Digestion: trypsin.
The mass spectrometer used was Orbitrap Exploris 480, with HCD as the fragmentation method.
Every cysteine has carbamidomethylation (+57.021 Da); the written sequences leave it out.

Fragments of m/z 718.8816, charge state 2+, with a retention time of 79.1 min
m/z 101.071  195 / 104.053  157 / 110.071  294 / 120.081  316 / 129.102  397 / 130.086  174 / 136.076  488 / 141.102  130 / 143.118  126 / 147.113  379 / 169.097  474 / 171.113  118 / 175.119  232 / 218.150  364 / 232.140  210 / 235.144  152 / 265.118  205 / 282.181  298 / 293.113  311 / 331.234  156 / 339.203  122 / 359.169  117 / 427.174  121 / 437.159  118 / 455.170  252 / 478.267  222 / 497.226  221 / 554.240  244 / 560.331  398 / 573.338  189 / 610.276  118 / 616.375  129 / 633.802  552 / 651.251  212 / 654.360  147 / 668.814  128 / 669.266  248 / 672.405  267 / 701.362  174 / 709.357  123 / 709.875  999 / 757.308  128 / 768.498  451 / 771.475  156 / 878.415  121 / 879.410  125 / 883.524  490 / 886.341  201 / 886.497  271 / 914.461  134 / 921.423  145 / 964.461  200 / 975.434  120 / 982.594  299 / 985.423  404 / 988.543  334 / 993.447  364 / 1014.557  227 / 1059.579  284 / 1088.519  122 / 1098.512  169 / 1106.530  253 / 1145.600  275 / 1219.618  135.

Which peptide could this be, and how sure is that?
EGMHVDPLNILAK
Match probability: 99%
Runners-up: none

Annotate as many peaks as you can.
mz,ion
104.053,immonium M
110.071,immonium H
129.102,y1-H2O
130.086,y1-NH3
147.113,y1
218.150,y2
331.234,y3
427.174,a4
437.159,b4-H2O
455.170,b4
497.226,b9++
554.240,b5
560.331,y10++
651.251,b6-H2O
654.360,y12++
669.266,b6
709.875,precursor-H2O++
768.498,y7
879.410,b8
883.524,y8
975.434,b9-H2O
982.594,y9
993.447,b9
1088.519,b10-H2O
1106.530,b10
1219.618,b11
Probably co-isolated: VAPAIVEM[Oxidation]GCFAR, charge 2, m/z 718.85; its peaks: b2 171.113, y1 175.119, b4 339.203, y5 610.276, y6 757.308, y8 985.423, y9 1098.512